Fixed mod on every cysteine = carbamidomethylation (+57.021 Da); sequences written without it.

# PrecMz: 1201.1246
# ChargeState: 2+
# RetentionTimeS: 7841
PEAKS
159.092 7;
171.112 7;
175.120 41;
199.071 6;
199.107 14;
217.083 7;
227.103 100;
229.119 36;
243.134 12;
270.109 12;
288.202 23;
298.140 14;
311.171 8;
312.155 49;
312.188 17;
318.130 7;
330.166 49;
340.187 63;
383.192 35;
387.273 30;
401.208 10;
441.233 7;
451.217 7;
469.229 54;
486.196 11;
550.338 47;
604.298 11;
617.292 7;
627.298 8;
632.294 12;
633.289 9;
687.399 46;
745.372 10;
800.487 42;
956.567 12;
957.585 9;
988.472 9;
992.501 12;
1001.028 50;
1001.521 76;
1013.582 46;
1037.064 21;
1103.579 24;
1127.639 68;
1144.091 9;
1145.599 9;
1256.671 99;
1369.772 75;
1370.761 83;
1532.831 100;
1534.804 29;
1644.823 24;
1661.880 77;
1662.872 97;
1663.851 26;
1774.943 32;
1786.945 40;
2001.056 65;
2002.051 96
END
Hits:
- IDTAPEIEYIENGGVLHYVLR [0.99]
PTMs: none
Formula: C109H169N27O34
Intensity explained: 81%
Backbone bonds with an ion: 17 of 20
Protein: Aconitate hydratase (acnA, Q5LR20)
Position in protein: 870-890
Species: Ruegeria pomeroyi
Precursor neutral mass: 2400.235 Da
Order not shown by the fragments: I1-D2, P5-E6, G14-V15
Interpreted peaks:
175.120	y1
288.202	y2
387.273	y3
550.338	y4
687.399	y5
800.487	y6
956.567	y8
1013.582	y9
1127.639	y10
1256.671	y11
1369.772	y12
1532.831	y13
1661.880	y14
1774.943	y15
2001.056	y17
1001.028	y17 2+
229.119	b2
330.166	b3
401.208	b4
627.298	b6
1644.823	y14-NH3
992.501	y17-NH3 2+
312.155	b3-H2O
383.192	b4-H2O
199.071	internal-DT-H2O
199.107	internal-PE-CO
217.083	internal-DT
227.103	internal-PE
243.134	internal-EI
298.140	internal-APE
340.187	internal-PEI
469.229	internal-PEIE
632.294	internal-PEIEY
1001.521	y17 2+ iso1
1662.872	y14 iso1
2002.051	y17 iso1

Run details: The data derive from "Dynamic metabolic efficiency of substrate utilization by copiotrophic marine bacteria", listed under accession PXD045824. Species listed for the study: Alteromonas macleodii and Ruegeria pomeroyi DSS-3. The sample: strain: DSS-3; material: cells; medium: acetate. Digestion was done with trypsin. For these measurements the instrument was Orbitrap Fusion.